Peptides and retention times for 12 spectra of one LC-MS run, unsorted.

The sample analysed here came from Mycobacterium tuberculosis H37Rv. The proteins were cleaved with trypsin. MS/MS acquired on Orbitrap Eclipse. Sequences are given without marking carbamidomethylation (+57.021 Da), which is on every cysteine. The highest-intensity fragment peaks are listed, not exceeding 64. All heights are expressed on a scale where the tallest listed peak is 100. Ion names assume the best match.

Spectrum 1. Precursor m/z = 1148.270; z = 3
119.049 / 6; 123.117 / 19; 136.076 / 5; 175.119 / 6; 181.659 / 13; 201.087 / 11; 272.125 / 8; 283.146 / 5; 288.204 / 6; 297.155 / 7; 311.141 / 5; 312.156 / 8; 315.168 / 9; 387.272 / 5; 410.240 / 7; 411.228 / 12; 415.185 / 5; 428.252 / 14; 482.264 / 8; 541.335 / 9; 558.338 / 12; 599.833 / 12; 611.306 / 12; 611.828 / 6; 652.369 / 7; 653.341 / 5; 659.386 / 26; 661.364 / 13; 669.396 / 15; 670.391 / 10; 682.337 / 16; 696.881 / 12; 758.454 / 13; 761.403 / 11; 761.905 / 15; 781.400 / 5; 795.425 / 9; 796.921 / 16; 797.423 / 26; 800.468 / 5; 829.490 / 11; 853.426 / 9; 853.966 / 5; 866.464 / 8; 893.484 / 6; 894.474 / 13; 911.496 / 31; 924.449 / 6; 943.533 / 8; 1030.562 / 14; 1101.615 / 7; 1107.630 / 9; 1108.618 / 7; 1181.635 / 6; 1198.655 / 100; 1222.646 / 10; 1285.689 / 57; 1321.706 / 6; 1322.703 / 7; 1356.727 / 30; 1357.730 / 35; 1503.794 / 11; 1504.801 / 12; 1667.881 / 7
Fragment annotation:
175.119 y1 +R
288.204 y2 +I
387.272 y3 +V
558.338 y5 +GN
659.386 y6 +T
758.454 y7 +V
829.490 y8 +A
943.533 y9 +N
1030.562 y10 +S
1198.655 y12 +PA
599.833 y12++
1285.689 y13 +S
1356.727 y14 +A
1503.794 y15 +F
315.168 b3 +LNS
428.252 b4 +L
541.335 b5 +L
669.396 b6 +Q
911.496 b9 +GGQ
1222.646 b12 +PVD
1321.706 b13 +V
1181.635 y12-NH3
297.155 b3-H2O
410.240 b4-H2O
411.228 b4-NH3
652.369 b6-NH3
893.484 b9-H2O
894.474 b9-NH3
201.087 internal AE
272.125 internal AEA
283.146 internal YF-CO
311.141 internal YF
312.156 internal PVD
415.185 internal DVAE
482.264 internal PVDVA
611.306 internal PVDVAE
136.076 immonium Y
1322.703 b13 M+1
1357.730 y14 M+1
1504.801 y15 M+1
Hits:
#1 LNSLLQGGQPVDVAEAIAYFASPASNAVTGNVIR, probability 99%
RT (min): 124.2

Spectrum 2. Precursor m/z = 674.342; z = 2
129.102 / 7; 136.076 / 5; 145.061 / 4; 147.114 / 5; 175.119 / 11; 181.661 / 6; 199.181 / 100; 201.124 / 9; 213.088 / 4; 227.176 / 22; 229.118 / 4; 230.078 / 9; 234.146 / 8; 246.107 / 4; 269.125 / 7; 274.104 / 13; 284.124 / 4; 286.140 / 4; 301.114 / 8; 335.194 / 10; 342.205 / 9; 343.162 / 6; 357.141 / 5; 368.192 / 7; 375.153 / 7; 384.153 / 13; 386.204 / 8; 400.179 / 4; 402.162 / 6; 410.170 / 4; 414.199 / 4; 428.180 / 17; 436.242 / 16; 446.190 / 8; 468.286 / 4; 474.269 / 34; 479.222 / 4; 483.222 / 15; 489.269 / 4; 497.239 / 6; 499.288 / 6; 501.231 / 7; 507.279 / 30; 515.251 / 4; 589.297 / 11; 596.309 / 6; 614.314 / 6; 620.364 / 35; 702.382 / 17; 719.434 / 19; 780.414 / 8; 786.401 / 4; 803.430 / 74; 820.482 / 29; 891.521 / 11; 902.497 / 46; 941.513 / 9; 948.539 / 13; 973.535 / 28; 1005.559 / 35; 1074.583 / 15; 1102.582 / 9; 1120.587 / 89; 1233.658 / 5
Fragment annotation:
175.119 y1 +R
474.269 y4 +GIE
589.297 y5 +D
702.382 y6 +L
803.430 y7 +T
902.497 y8 +V
973.535 y9 +A
1074.583 y10 +T
145.061 b2 +SG
274.104 b3 +E
375.153 b4 +T
446.190 b5 +A
786.401 y7-NH3
357.141 b4-H2O
428.180 b5-H2O
246.107 a3
286.140 internal LDG
Hits:
#1 SGETAVTLDGIER, probability 99%
Further peaks fit a co-eluting peptide: LLDGGATVIATTSK, 2+, precursor 673.88. Ions: y1 147.114, b2 227.176, y2 234.146, y3 335.194, b3 342.205, y4 436.242, y5 507.279, y6 620.364, y7 719.434, y8 820.482, y9 891.521, y10 948.539, y11 1005.559, y12 1120.587
RT (min): 65.6

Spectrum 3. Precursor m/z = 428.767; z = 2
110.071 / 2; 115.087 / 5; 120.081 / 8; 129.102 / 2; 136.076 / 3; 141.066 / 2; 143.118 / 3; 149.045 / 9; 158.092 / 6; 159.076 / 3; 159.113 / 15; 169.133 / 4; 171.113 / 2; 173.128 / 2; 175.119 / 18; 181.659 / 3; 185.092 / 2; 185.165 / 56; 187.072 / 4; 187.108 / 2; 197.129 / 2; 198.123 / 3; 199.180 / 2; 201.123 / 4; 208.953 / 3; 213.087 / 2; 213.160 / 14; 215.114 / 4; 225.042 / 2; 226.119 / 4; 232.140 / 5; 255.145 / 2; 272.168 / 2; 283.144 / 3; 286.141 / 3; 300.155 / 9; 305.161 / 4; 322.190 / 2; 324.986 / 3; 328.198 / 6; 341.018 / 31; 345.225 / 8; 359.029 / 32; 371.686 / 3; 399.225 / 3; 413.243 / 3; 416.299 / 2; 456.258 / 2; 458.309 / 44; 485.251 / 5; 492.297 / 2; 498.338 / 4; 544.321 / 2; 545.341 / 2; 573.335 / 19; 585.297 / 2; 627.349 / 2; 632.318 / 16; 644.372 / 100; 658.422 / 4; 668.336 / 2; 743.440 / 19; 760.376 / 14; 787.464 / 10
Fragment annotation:
175.119 y1 +R
232.140 y2 +G
345.225 y3 +L
458.309 y4 +I
573.335 y5 +D
644.372 y6 +A
743.440 y7 +V
213.160 b2 +IV
399.225 b4 +AD
158.092 y1-NH3
215.114 y2-NH3
328.198 y3-NH3
627.349 y6-NH3
185.165 a2
143.118 internal VA-CO
159.076 internal AD-CO
171.113 internal VA
187.072 internal AD
286.141 internal VAD
300.155 internal ADI
413.243 internal ADIL
Hits:
#1 IVADILGR, probability 99%
RT (min): 68.9

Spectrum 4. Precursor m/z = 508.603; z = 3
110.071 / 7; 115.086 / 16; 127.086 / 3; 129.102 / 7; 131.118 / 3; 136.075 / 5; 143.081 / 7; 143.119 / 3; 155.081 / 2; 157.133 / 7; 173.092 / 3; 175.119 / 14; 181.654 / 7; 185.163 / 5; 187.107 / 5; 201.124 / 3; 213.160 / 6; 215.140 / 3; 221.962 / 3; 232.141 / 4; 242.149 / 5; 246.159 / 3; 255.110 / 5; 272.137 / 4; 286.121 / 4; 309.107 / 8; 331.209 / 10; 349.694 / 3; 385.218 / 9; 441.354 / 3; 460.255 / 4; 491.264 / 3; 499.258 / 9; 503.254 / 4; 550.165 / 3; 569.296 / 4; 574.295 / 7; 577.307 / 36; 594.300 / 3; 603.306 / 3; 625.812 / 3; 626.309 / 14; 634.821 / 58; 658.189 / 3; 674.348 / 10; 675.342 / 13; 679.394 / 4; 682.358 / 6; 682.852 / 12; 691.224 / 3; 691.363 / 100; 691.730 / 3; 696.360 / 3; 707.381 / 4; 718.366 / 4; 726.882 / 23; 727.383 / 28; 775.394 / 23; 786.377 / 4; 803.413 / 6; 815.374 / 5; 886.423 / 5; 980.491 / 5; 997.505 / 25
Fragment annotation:
175.119 y1 +R
232.141 y2 +G
331.209 y3 +V
460.255 y4 +E
574.295 y5 +N
675.342 y6 +T
997.505 y9 +PPQ
499.258 y9++
577.307 y10++ +R
634.821 y11++ +D
691.363 y12++ +L
726.882 y13++ +A
143.081 b2 +AA
786.377 y7-NH3
625.812 y11-H2O++
626.309 y11-NH3++
682.358 y12-H2O++
682.852 y12-NH3++
718.366 y13-NH3++
115.086 a2
272.137 internal DR
385.218 internal LDR
727.383 y13++ M+1
Hits:
#1 AALDRPPQTNEVGR, probability 99%
RT (min): 41.6

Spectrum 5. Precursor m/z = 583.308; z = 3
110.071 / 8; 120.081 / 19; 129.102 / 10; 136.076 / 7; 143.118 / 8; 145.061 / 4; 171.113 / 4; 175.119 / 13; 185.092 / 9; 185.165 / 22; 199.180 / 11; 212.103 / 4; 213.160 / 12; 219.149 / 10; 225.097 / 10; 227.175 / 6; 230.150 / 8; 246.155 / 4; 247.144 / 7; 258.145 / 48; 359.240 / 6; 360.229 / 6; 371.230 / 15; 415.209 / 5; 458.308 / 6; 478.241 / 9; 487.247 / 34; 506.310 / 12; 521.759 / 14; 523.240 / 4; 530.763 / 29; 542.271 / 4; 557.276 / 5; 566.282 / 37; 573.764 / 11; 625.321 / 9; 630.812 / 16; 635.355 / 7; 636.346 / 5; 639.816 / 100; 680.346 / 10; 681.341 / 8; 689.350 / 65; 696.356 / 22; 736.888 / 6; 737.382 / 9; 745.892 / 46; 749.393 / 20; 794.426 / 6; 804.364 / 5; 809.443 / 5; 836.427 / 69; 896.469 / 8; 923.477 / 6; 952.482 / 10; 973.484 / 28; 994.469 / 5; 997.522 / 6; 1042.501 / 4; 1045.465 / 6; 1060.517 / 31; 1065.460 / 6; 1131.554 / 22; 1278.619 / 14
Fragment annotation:
175.119 y1 +R
246.155 y2 +A
359.240 y3 +L
506.310 y4 +F
635.355 y5 +E
749.393 y6 +N
836.427 y7 +S
973.484 y8 +H
487.247 y8++
1060.517 y9 +S
530.763 y9++
1131.554 y10 +A
566.282 y10++
1278.619 y11 +F
639.816 y11++
689.350 y12++ +V
745.892 y13++ +L
145.061 b2 +SG
258.145 b3 +I
371.230 b4 +L
478.241 y8-H2O++
1042.501 y9-H2O
521.759 y9-H2O++
557.276 y10-H2O++
630.812 y11-H2O++
680.346 y12-H2O++
736.888 y13-H2O++
737.382 y13-NH3++
230.150 a3
143.118 internal GI-CO
171.113 internal GI
185.165 internal LV-CO
213.160 internal LV
219.149 internal VF-CO
225.097 internal SH
247.144 internal VF
360.229 internal LVF
110.071 immonium H
120.081 immonium F
Hits:
#1 SGILVFASHSNEFLAR, probability 99%
Further peaks fit a co-eluting peptide: LLDNPTVTSIASEYVK, 3+, precursor 583.98. Ions: b2 227.175, y5 625.321, y6 696.356, y7 809.443, y8 896.469, y9 997.522
RT (min): 94.4

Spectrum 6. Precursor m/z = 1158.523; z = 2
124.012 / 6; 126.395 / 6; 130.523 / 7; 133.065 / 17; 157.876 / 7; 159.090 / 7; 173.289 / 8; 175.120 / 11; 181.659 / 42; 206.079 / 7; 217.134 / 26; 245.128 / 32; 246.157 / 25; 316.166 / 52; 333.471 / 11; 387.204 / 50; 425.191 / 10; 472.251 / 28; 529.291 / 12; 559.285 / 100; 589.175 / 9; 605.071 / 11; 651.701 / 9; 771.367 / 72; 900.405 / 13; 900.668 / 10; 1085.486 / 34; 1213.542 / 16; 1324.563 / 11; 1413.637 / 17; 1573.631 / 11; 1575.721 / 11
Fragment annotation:
175.120 y1 +R
246.157 y2 +A
472.251 y4 +PE
559.285 y5 +S
771.367 y7 +PD
900.405 y8 +E
1085.486 y10 +GQ
1213.542 y11 +Q
1413.637 y13 +AE
1324.563 y12-H2O
217.134 internal PF-CO
245.128 internal PF
316.166 internal APF
387.204 internal APFA
159.090 immonium W
Hits:
#1 VAPFAAWCAEQGQEPDSPEAR, probability 99%
RT (min): 85.3

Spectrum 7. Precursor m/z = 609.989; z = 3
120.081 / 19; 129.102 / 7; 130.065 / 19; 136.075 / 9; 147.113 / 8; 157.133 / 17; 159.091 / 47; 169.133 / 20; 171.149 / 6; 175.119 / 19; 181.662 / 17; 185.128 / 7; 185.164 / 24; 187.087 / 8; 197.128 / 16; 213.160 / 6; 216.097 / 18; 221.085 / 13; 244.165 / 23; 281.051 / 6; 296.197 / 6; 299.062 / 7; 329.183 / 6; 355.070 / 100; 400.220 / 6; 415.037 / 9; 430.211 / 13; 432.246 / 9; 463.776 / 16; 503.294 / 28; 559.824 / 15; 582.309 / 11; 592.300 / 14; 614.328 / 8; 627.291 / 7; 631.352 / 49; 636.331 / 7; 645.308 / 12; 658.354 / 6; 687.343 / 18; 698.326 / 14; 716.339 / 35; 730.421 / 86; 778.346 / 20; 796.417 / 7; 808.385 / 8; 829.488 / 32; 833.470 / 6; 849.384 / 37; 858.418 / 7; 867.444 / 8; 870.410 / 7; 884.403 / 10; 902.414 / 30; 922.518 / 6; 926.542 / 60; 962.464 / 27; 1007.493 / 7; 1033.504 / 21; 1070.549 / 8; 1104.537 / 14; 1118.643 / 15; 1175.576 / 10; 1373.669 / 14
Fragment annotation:
175.119 y1 +R
503.294 y4 +TVQ
631.352 y5 +Q
730.421 y6 +V
829.488 y7 +V
926.542 y8 +P
463.776 y8++
716.339 b8
902.414 b9 +W
614.328 y5-NH3
627.291 b7-H2O
698.326 b8-H2O
884.403 b9-H2O
169.133 internal PV-CO
197.128 internal PV
296.197 internal PVV
329.183 internal VQT
430.211 internal PFGQ
120.081 immonium F
159.091 immonium W
Hits:
#1 SPFGQGAAWPVVQTVQR, probability 99%
RT (min): 92.8

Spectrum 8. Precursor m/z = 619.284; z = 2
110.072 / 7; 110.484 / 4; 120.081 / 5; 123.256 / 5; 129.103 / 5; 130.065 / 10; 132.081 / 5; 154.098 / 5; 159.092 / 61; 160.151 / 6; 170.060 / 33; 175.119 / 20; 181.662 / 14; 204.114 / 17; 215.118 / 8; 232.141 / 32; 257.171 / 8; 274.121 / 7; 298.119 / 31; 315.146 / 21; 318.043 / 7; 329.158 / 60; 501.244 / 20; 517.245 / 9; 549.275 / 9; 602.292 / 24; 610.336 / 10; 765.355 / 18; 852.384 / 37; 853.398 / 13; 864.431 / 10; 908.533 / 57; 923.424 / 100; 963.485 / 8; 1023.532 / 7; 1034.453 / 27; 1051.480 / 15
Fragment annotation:
175.119 y1 +R
232.141 y2 +G
501.244 y5 +GPD
602.292 y6 +T
765.355 y7 +Y
852.384 y8 +S
923.424 y9 +A
1051.480 y10 +Q
315.146 b2 +WQ
329.158 y3-H2O
1034.453 y10-NH3
298.119 b2-NH3
159.092 immonium W
Hits:
#1 WQASYTGPDGR, probability 99%
RT (min): 49.1

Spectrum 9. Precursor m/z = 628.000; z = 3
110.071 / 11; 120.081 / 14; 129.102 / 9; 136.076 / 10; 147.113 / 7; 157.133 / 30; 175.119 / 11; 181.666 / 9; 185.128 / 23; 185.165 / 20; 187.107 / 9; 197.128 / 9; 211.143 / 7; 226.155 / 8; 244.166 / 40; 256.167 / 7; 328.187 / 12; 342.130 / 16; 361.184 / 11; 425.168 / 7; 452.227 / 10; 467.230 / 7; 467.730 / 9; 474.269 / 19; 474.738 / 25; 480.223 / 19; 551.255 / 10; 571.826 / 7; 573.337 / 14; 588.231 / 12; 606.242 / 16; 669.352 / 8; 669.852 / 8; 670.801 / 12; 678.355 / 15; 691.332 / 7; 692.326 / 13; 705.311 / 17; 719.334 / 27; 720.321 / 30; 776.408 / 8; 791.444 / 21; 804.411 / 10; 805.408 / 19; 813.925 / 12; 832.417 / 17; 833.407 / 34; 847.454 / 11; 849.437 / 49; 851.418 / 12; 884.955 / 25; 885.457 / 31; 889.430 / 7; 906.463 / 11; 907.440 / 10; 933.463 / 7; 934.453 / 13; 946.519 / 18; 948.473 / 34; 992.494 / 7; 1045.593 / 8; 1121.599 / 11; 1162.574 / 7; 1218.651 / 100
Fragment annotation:
175.119 y1 +R
361.184 y3 +GE
474.269 y4 +L
573.337 y5 +V
791.444 y7 +AF
1121.599 y11
1218.651 y12 +P
678.355 y13++ +H
813.925 y16++ +AAE
849.437 y17++ +A
884.955 y18++ +A
185.128 b2 +IA
256.167 b3 +A
669.352 y13-H2O++
669.852 y13-NH3++
805.408 y16-NH3++
157.133 a2
110.071 immonium H
120.081 immonium F
885.457 y18++ M+1
Hits:
#1 IAAAAEHPSSGVAFVLGER, probability 99%
RT (min): 81.0

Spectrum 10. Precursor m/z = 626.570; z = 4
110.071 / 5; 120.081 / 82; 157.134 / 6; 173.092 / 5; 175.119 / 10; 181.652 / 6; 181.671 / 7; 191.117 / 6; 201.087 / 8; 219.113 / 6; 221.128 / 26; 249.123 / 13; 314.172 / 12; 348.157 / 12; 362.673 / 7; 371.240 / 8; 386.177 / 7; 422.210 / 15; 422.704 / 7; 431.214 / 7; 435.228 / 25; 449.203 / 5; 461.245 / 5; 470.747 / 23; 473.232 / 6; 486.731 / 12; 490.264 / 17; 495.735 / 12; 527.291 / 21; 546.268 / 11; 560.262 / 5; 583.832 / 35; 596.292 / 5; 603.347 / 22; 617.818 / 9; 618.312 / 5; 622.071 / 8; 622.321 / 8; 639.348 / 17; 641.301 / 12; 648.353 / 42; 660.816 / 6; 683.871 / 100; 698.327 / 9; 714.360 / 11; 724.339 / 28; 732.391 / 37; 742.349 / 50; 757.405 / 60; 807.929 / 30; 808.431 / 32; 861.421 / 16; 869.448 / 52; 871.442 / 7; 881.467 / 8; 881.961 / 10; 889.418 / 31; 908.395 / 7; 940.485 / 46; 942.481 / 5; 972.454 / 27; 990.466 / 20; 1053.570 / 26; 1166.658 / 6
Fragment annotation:
175.119 y1 +R
490.264 y4 +SVE
603.347 y5 +L
732.391 y6 +E
869.448 y7 +H
435.228 y7++
940.485 y8 +A
470.747 y8++
1053.570 y9 +L
527.291 y9++
1166.658 y10 +L
583.832 y10++
648.353 y11++ +E
683.871 y12++ +A
757.405 y13++ +F
807.929 y14++ +T
881.467 y15++ +F
386.177 b3 +NDR
641.301 b6 +PTG
742.349 b7 +T
889.418 b8 +F
990.466 b9 +T
495.735 b9++
473.232 y4-NH3
639.348 y11-H2O++
724.339 b7-H2O
362.673 b7-H2O++
972.454 b9-H2O
486.731 b9-H2O++
560.262 b10-H2O++
861.421 a8
622.071 precursor-H2O++++
173.092 internal AE-CO
191.117 internal FA-CO
201.087 internal AE
219.113 internal FA
221.128 internal TF-CO
249.123 internal TF
314.172 internal AEL
348.157 internal FAE
449.203 internal TFAE
110.071 immonium H
120.081 immonium F
622.321 precursor-H2O++++ M+1
808.431 y14++ M+1
881.961 y15++ M+1
Hits:
#1 NDRPTGTFTFAELLAHELSVER, probability 99%
RT (min): 110.0

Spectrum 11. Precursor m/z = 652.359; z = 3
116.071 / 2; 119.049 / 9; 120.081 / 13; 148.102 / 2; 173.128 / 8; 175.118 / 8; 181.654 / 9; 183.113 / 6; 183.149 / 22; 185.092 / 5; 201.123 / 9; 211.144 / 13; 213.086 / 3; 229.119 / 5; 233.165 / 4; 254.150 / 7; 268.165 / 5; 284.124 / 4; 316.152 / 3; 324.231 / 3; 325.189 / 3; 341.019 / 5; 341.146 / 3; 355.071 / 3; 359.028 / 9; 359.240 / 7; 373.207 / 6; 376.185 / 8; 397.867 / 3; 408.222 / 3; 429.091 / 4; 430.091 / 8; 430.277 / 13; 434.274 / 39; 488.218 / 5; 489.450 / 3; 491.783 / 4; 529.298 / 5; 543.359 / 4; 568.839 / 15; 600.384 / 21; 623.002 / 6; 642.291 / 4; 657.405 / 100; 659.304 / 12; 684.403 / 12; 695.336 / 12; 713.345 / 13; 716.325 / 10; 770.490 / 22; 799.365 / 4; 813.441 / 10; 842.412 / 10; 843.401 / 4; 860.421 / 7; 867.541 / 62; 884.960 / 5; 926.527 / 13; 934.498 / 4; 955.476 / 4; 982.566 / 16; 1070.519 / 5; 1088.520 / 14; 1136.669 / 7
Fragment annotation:
175.118 y1 +R
359.240 y3 +AL
430.277 y4 +A
543.359 y5 +L
600.384 y6 +G
657.405 y7 +G
770.490 y8 +L
867.541 y9 +P
434.274 y9++
982.566 y10 +D
491.783 y10++
201.123 b2 +VT
373.207 b4 +AT
713.345 b8
860.421 b9 +F
1088.520 b11 +LD
183.113 b2-H2O
254.150 b3-H2O
695.336 b8-H2O
842.412 b9-H2O
955.476 b10-H2O
1070.519 b11-H2O
173.128 a2
183.149 internal PL-CO
185.092 internal DP-CO
211.144 internal PL
213.086 internal DP
229.119 internal LD
268.165 internal PLG
284.124 internal PGE
325.189 internal PLGG
341.146 internal GPGE
376.185 internal FLD
659.304 internal PGEFLD
120.081 immonium F
Hits:
#1 VTATGPGEFLDPLGGLAALR, probability 99%
RT (min): 114.1

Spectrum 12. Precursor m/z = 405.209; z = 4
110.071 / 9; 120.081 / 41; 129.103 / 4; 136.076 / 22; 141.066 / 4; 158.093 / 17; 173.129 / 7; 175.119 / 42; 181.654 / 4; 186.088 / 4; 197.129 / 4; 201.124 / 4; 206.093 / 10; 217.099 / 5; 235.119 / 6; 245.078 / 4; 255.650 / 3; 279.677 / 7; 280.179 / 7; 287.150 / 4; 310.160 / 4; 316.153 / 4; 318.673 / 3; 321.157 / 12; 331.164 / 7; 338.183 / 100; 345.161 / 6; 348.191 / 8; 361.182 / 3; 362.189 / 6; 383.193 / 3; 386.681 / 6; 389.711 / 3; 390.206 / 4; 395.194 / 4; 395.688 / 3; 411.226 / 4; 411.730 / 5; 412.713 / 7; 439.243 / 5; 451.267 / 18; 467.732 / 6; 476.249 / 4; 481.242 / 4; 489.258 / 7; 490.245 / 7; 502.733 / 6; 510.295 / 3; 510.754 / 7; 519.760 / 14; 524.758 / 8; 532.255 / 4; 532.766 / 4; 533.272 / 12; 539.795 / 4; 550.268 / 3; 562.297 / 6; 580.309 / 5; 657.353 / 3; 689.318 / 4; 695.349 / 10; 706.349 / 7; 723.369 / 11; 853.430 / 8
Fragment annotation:
175.119 y1 +R
338.183 y2 +Y
451.267 y3 +L
580.309 y4 +E
186.088 b2 +NA
489.258 b4 +FR
723.369 b6 +PH
362.189 b6++
412.713 b7++ +T
519.760 b9++ +VD
321.157 y2-NH3
562.297 y4-H2O
706.349 b6-NH3
510.754 b9-H2O++
158.093 a2
173.129 internal TV-CO
201.124 internal TV
235.119 internal PH
245.078 internal DE
316.153 internal TVD
110.071 immonium H
120.081 immonium F
136.076 immonium Y
Hits:
#1 NAFRPHTVDELYR, probability 99%
RT (min): 58.2